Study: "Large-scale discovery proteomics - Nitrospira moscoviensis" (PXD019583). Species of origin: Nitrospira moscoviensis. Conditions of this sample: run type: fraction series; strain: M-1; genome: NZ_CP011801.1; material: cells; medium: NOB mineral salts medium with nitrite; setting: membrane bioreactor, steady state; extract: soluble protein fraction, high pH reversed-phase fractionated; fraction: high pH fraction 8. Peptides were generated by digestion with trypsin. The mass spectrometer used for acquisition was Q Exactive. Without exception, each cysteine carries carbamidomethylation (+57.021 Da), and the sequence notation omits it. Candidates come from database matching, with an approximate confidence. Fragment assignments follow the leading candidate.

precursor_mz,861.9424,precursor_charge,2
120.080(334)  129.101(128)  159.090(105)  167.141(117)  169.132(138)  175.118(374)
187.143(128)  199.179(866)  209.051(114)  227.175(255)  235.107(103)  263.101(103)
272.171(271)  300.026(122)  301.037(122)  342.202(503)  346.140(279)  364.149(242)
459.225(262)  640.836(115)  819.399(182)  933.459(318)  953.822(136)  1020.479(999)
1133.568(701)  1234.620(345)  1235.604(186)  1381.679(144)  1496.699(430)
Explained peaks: Imm-F = 120.080; y1 = 175.118; a2 = 199.179; b2 = 227.175; internal DF-CO = 235.107; internal DF = 263.101; b3 = 342.202; internal DFT-H2O = 346.140; internal DFT = 364.149; y7 = 819.399; y8 = 933.459; y9 = 1020.479; y10 = 1133.568; y11 = 1234.620; y12 = 1381.679; y13 = 1496.699
Ranking:
#1 IIDFTLSNCLNSGLR, probability 0.99
Modifications: only the fixed ones
Chemical formula: C74H123N21O24S
Theoretical neutral mass: 1721.8771 Da
Precursor mass error: -3.9 ppm
Matched intensity: 76%
Cleavages seen: 8 of 14
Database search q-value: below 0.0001
Observed mass: 1721.870 Da
Order not fixed by the main ion series: C9-L14